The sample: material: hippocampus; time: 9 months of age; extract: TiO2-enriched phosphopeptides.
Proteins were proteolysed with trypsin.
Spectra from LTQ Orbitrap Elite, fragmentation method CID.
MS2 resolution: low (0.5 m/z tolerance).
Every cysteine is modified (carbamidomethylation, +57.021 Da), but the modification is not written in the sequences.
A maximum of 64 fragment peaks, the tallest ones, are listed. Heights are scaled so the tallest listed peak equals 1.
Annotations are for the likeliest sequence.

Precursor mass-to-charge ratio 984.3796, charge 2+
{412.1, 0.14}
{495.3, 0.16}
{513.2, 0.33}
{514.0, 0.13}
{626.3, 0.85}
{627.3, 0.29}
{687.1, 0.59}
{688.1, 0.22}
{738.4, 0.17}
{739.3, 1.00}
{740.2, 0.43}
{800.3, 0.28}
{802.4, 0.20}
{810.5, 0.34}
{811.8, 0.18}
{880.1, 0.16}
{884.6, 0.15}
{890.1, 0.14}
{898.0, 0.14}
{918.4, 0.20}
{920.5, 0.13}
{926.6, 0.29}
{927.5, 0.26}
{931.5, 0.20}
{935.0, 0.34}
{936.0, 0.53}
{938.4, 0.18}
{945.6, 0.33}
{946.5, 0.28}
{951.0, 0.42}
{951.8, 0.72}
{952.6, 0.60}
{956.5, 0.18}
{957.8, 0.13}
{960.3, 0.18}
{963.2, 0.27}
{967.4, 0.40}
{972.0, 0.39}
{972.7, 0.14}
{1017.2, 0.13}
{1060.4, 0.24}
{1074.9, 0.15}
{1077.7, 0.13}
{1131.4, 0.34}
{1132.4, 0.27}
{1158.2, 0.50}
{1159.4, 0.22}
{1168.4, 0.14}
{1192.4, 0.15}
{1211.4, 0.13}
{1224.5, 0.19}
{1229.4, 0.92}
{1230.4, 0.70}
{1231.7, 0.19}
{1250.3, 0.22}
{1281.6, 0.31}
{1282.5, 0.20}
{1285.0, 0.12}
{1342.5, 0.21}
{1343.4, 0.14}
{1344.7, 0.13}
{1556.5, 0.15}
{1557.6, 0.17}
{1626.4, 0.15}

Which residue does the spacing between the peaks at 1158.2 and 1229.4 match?
The observed gap, 71.2, agrees with the residue mass of alanine (A), 71.0.

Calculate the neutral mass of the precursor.
1966.745 Da, which is the difference m/z − 1.00728 multiplied by 2.

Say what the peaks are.
739.3 b7
1229.4 y10
626.3 b6
1230.4 y10 iso1
687.1 y5
1158.2 y9
740.2 b7 iso1
935.0 precursor-H3PO4(2+)
1131.4 y10-H3PO4
810.5 b8
513.2 b5
1281.6 b12
627.3 b6 iso1
800.3 y6
1132.4 y10-H3PO4 iso1
1060.4 y9-H3PO4
688.1 y5 iso1
1342.5 y11
1282.5 b12 iso1
1557.6 y14-H3PO4
495.3 b5-H2O
1556.5 b14
412.1 y3
1168.4 b11
1343.4 y11 iso1
514.0 b5 iso1

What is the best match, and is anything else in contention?
(pyro)-QNSEALIANDELDCS(ph)PE
Est. probability: 99%

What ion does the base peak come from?
m/z 739.3 is labelled b7, which refers to the first 7 residues (QNSEALI), charge 1+.

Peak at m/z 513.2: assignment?
The signal at m/z 513.2 corresponds to b5, namely the first 5 residues (QNSEA), charge 1+.

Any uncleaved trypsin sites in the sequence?
No, none.